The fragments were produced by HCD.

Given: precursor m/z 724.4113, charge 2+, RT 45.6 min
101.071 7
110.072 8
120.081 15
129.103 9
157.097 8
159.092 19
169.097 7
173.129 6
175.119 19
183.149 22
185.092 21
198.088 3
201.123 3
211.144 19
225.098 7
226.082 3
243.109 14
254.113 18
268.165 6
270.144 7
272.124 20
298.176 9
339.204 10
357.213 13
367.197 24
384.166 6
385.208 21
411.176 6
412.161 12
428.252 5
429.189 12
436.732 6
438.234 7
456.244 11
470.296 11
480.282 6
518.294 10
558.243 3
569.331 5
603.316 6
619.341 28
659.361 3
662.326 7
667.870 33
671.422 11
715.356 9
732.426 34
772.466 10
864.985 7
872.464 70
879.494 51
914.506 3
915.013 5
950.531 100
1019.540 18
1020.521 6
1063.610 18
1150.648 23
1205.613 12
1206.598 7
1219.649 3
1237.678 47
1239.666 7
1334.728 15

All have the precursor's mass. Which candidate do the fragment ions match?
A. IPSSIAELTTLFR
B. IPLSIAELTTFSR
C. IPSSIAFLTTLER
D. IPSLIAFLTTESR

C, which is IPSSIAFLTTLER. b and y ion matches: 13 for A, 6 for B, 15 for C and 8 for D.

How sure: 99%
Fragment matches:
120.081  imm. F
157.097  internal-PS-CO
173.129  internal-SI-CO
175.119  y_1
183.149  a_2
185.092  internal-PS
201.123  internal-SI
211.144  b_2
254.113  internal-PSS-H2O
272.124  internal-PSS
298.176  b_3
357.213  a_4
367.197  b_4-H2O
385.208  b_4
456.244  internal-PSSIA
480.282  b_5-H2O
518.294  y_4
569.331  b_6
603.316  internal-PSSIAF
619.341  y_5
659.361  y_12-NH3^2+
667.870  y_12^2+
732.426  y_6
879.494  y_7
950.531  y_8
1063.610  y_9
1150.648  y_10
1237.678  y_11
1334.728  y_12
Probable co-eluting peptide: QNWFPIFNPER/2 at m/z 724.36, with b_2 243.109, b_3 429.189, y_5 662.326, y_7 872.464, y_9 1205.613